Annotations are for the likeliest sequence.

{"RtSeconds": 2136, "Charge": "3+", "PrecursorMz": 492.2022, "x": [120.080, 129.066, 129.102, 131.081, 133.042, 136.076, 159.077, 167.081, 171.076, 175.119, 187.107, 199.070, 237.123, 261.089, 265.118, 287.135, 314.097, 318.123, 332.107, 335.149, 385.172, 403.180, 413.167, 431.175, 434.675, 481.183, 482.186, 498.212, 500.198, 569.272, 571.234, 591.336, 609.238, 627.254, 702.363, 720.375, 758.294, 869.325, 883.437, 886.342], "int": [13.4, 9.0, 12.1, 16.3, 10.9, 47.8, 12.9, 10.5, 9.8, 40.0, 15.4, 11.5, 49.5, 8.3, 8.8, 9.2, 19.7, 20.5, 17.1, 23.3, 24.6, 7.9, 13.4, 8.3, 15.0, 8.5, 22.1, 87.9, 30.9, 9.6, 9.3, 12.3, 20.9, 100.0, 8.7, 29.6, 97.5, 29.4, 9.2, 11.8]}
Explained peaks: int(SA-CO) = 131.081 | Imm-C(cam) = 133.042 | Imm-Y = 136.076 | int(SA) = 159.077 | y1 = 175.119 | int(VS) = 187.107 | b2-H2O = 199.070 | int(ME) = 261.089 | int(SAQ) = 287.135 | b3-H2O = 314.097 | y2-NH3 = 318.123 | b3 = 332.107 | y2 = 335.149 | a4 = 403.180 | b4-H2O = 413.167 | b4 = 431.175 | y6-H2O++ = 434.675 | y3-NH3 = 481.183 | y3 = 498.212 | b5-H2O = 500.198 | b6-H2O = 571.234 | y4-H2O = 609.238 | y4 = 627.254 | y5 = 758.294 | y6-NH3 = 869.325
First choice: ESDVSAQMEYC[Carbamidomethyl]R
Confidence in the match: very high, 99%
Elemental formula: C58H91N17O24S2
Calculated mass: 1473.5864 Da
Matched intensity: 74%
Backbone bonds with an ion: 7 of 11
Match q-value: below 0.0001
From protein: Fibrinogen beta chain (FGB, P02675)
Location: 213-224
Organism: Homo sapiens

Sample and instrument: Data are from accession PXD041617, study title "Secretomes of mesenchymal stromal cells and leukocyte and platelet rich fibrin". The origin of the sample is Homo sapiens. The sample: material: L-PRF conditioned medium; extract: conditioned medium, 3 kDa ultrafiltration. Protease used: trypsin. Instrument used: LTQ Orbitrap Elite. Fragmentation used: HCD.